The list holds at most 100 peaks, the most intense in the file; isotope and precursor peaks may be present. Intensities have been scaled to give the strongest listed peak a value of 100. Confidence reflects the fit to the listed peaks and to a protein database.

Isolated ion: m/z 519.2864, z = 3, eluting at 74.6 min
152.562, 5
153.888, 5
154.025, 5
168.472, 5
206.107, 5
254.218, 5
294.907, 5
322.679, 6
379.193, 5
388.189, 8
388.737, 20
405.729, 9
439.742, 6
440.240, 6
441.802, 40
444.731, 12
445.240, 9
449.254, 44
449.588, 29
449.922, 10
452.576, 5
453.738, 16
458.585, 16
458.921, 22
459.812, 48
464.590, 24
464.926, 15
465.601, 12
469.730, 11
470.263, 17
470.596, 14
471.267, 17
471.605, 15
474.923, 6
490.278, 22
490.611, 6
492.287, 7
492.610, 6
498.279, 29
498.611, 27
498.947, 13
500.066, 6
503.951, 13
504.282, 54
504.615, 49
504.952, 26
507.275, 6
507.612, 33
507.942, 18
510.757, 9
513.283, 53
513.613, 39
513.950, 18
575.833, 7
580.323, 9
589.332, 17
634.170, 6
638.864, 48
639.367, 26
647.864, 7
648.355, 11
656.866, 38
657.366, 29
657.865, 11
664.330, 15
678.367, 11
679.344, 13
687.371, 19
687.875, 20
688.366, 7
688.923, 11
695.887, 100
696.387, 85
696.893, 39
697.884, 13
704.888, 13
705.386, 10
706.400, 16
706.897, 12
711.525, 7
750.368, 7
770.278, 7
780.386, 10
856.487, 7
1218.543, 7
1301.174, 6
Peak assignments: y_3 at 379.19, b_7++ at 388.74, y_12+++ at 471.27, y_12+++ isotope at 471.61, y_13+++ at 490.28, y_13+++ isotope at 490.61, parent-H2O+++ at 513.28, parent-H2O+++ isotope at 513.61, parent-H2O+++ 2nd isotope at 513.95, b_11-H2O++ at 580.32, b_11++ at 589.33, b_12++ at 638.86, b_12++ isotope at 639.37, y_11-H2O++ at 647.86, y_11-NH3++ at 648.36, y_11++ at 656.87, y_11++ isotope at 657.37, y_11++ 2nd isotope at 657.87, y_6 at 679.34, b_13-NH3++ at 687.37, b_13-NH3++ isotope at 687.88, b_13++ at 695.89, b_13++ isotope at 696.39, b_13++ 2nd isotope at 696.89, y_12-NH3++ at 697.88, y_12++ at 706.40, y_12++ isotope at 706.90, y_7 at 780.39
Proposed sequence: SGVYKKLTGKDVNF (confidence 99%)
Mods: none | Molecular formula: C71H114N18O21 | Theoretical neutral mass: 1554.8406 Da | Precursor mass error: -2.1 ppm | Explained intensity: 46% | Neutral mass: 1554.837 Da

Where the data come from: Sample organism: Homo sapiens. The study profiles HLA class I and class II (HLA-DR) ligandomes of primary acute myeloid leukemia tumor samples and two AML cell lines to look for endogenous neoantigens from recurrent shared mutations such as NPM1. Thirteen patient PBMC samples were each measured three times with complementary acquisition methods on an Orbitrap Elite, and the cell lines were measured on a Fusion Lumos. Digestion: none; peptides measured without protease treatment. Acquired with CID fragmentation.